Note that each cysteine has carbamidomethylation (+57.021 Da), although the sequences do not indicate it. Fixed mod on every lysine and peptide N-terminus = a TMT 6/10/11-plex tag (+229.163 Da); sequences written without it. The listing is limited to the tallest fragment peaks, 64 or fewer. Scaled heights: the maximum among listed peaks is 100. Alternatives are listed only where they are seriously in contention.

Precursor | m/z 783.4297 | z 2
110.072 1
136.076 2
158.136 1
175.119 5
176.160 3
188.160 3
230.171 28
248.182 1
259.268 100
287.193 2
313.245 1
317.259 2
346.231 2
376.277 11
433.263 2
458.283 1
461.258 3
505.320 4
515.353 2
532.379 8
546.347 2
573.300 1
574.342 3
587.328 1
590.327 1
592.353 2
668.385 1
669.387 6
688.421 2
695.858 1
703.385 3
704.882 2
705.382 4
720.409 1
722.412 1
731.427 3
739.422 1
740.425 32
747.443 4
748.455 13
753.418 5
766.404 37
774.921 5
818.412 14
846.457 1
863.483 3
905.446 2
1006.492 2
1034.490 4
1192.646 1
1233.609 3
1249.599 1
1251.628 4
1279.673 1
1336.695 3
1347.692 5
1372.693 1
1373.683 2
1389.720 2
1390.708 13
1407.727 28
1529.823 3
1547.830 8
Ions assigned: 175.119: y_1 +R, 532.379: y_2 +K, 748.455: y_4 +SE, 863.483: y_5 +D, 1192.646: y_8 +SLE, 1279.673: y_9 +S, 287.193: b_1 +G, 461.258: b_3 +SS, 574.342: b_4 +L, 703.385: b_5 +E, 818.412: b_6 +D, 905.446: b_7 +S, 1034.490: b_8 +E, 515.353: y_2-NH3, 731.427: y_4-NH3, 846.457: y_5-NH3, 346.231: a_2, 433.263: a_3, 546.347: a_4, 1006.492: a_8, 774.921: parent-NH3++, 230.171: whole tag
Candidate sequences: {"GSSLEDSEKR": "99%"}
Mods: only the fixed ones; Elemental formula: C59[13C]8H114N16[15N]2O24; Mass error: -0.9 ppm; Share of listed intensity explained: 26%; Bonds covered: 9 of 9; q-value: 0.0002; Observed mass: 1564.845 Da

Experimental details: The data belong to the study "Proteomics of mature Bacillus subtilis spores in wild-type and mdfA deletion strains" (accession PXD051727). Species of origin: Bacillus subtilis PY79. Conditions of this sample: strain: PY79; material: mature spores; extract: high pH reversed-phase peptide fraction; fraction: 1. Proteins were cut into peptides with trypsin. Data acquired on Orbitrap Fusion.